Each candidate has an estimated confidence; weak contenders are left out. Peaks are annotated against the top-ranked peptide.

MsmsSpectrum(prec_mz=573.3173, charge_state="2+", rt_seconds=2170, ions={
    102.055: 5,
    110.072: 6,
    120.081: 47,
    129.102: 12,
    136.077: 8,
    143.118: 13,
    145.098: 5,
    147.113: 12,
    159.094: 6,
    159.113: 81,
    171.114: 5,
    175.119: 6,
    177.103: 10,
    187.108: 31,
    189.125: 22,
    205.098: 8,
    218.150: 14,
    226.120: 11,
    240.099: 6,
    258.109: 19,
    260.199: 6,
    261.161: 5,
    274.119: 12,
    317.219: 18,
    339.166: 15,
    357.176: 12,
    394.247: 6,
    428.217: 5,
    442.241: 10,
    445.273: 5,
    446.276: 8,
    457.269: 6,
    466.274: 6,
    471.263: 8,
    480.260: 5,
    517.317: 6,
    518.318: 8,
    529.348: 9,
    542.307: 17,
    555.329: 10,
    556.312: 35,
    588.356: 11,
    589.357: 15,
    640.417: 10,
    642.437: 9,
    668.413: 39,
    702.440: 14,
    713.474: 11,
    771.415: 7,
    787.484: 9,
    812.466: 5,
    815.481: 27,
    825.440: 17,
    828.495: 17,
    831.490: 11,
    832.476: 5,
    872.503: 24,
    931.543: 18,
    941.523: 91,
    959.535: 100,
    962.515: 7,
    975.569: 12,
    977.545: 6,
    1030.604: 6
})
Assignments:
147.113,y1 +K
260.199,y2 +I
446.276,y3 +W
517.317,y4 +A
588.356,y5 +A
959.535,y8 +EEL
480.260,y8++
187.108,b2 +SV
129.102,y1-H2O
812.466,y7-H2O
941.523,y8-H2O
471.263,y8-H2O++
159.113,a2
102.055,E immonium
159.094,W immonium
Leading candidate: SVEELAAWIK (confidence 0.99)
Molecular formula: C53H84N12O16
Source protein: Extracellular solute-binding protein, putative (DVU_2779, Q727S6)
Observed mass: 1144.620 Da
Stretches of unproven order: S1-V2, E3-L5

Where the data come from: The study covers Nitratidesulfovibrio vulgaris str. Hildenborough and Methanococcus maripaludis S2. Sample details: material: whole cells; medium: CCMA medium, anaerobic, 37 °C; time: stationary phase. The digestion used trypsin. Mass spectrometer Orbitrap Exploris 480, fragmentation HCD.